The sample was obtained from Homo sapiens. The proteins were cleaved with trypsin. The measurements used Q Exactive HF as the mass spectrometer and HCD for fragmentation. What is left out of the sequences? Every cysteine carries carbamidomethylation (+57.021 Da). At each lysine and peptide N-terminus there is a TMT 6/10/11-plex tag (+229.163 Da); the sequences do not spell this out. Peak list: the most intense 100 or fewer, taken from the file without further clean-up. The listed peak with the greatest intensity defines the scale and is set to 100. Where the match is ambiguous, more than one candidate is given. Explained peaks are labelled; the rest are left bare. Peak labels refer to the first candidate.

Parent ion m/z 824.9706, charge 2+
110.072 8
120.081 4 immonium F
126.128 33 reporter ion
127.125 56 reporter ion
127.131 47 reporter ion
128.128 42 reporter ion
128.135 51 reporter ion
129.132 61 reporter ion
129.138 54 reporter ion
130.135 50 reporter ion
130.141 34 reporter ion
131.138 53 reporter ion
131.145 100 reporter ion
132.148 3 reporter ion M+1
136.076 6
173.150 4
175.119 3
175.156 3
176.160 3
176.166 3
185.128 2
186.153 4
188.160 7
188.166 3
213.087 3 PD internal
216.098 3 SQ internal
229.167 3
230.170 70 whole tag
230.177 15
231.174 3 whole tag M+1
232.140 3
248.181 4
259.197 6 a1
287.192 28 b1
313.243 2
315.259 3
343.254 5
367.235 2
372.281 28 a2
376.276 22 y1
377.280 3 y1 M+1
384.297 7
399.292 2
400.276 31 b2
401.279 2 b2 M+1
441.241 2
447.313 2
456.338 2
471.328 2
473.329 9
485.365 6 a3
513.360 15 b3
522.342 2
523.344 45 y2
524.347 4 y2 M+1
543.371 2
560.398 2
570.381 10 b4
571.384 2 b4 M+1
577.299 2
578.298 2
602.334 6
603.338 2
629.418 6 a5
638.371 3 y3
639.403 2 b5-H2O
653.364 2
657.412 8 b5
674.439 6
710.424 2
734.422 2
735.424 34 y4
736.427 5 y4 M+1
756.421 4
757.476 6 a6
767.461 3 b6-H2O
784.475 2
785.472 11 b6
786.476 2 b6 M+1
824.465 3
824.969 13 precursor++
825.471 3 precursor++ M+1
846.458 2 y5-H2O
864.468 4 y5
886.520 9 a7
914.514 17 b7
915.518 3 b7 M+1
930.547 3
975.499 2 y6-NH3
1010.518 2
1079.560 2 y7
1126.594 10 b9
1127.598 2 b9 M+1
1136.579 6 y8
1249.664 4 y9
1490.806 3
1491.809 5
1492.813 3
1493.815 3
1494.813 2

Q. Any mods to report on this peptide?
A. No, nothing to report.

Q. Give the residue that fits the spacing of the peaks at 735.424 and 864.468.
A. Between the peaks lies a gap of 129.044, matching glutamate (E), for which the residue mass is 129.043.

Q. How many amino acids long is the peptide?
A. It has 11 residues.

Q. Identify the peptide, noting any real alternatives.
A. GILGSQEPDFK
Probability correct: 99%
Other possibilities: none

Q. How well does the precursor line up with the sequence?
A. The calculated m/z equals 824.9692; accordingly, the error equals +1.7 ppm.